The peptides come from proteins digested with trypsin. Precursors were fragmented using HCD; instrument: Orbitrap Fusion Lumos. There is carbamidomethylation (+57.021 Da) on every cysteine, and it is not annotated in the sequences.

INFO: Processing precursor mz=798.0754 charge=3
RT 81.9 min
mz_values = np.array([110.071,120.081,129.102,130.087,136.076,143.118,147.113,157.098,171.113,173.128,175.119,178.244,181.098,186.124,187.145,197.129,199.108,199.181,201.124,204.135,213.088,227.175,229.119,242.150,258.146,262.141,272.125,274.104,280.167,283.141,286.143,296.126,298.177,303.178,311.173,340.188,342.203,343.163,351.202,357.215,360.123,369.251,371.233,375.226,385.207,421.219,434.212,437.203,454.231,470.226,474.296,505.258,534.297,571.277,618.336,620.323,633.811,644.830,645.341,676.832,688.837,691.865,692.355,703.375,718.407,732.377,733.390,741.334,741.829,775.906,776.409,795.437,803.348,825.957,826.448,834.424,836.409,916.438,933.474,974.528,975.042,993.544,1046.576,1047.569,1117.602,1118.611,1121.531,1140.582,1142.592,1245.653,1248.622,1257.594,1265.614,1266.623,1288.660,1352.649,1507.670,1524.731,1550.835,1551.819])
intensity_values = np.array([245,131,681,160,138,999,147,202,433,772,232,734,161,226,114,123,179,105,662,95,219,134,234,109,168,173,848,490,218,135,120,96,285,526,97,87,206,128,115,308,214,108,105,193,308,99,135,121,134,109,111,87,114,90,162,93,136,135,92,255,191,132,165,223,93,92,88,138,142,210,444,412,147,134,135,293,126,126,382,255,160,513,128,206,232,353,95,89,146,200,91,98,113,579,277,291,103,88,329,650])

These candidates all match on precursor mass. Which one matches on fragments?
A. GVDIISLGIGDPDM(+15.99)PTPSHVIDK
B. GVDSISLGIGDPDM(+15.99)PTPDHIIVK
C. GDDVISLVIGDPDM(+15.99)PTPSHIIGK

A. How many b and y ions match? 12 for A, 3 for B and 2 for C.

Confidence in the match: very strong
Matched peaks:
Imm-H	110.071
a2	129.102
y1-NH3	130.087
y1	147.113
b2	157.098
int SLG	258.146
y2	262.141
b3	272.125
int IGD	286.143
int DII	342.203
int GIGD	343.163
y3-H2O	357.215
int PDM(+15.99)	360.123
int ISLG	371.233
y3	375.226
b4	385.207
int PSHV	421.219
y4	474.296
y12-CH4SO^2	644.830
y12^2	676.832
y7	795.437
y9	993.544
y10	1140.582
y12-CH4SO	1288.660
y12	1352.649
y14-NH3	1507.670